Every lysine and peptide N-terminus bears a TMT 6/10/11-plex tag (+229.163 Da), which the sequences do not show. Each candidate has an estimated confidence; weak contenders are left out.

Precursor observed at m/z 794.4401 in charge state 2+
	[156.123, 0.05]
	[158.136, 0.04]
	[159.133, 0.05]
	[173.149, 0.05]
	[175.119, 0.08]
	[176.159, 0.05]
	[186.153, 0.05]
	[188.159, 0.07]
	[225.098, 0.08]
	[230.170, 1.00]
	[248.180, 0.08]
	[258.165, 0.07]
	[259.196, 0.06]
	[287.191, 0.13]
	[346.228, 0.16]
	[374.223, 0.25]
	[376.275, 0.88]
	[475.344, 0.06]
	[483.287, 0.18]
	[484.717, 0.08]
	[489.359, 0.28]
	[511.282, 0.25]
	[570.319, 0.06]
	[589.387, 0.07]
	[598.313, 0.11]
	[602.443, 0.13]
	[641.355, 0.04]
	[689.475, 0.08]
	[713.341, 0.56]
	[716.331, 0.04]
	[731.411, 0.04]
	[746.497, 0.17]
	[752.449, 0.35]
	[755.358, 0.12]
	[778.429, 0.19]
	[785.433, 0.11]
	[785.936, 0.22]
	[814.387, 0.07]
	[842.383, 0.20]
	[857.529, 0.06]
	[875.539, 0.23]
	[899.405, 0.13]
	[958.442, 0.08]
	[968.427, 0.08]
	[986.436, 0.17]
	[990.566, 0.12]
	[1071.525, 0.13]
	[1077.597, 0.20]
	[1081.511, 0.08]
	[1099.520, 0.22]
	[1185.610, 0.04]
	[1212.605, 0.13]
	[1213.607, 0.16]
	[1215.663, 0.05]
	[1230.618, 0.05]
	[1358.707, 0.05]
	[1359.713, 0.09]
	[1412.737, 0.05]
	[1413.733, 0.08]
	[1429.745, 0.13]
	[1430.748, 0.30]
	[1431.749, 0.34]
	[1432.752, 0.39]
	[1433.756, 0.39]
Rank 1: GSHSDEGSLIK, 99%
PTMs: only the fixed ones
Calculated monoisotopic mass: 1586.8670 Da
Error: -0.8 ppm
Share of listed intensity explained: 64%
Cleavages seen: 10 of 10
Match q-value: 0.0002
Protein match: WD repeat domain 62, isoform G (Wdr62, M9PB01)
Protein positions: 673-683
Fragment assignments: {"225.098": "int. SH", "230.170": "whole tag", "259.196": "a1+", "287.191": "b1+", "346.228": "a2+", "374.223": "b2+", "376.275": "y1+", "483.287": "a3+", "484.717": "b8-H2O++", "489.359": "y2+", "511.282": "b3+", "570.319": "a4+", "598.313": "b4+", "602.443": "y3+", "689.475": "y4+", "713.341": "b5+", "746.497": "y5+", "785.433": "prec-H2O++", "814.387": "a6+", "842.383": "b6+", "857.529": "y6-H2O+", "875.539": "y6+", "899.405": "b7+", "958.442": "a8+", "968.427": "b8-H2O+", "986.436": "b8+", "990.566": "y7+", "1071.525": "a9+", "1077.597": "y8+", "1081.511": "b9-H2O+", "1099.520": "b9+", "1212.605": "b10+", "1213.607": "b10+ 13C"}

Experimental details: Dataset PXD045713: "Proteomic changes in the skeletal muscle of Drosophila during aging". The origin of the sample is Drosophila melanogaster. The proteins underwent trypsin digestion. Instrument and fragmentation method: Orbitrap Fusion, HCD.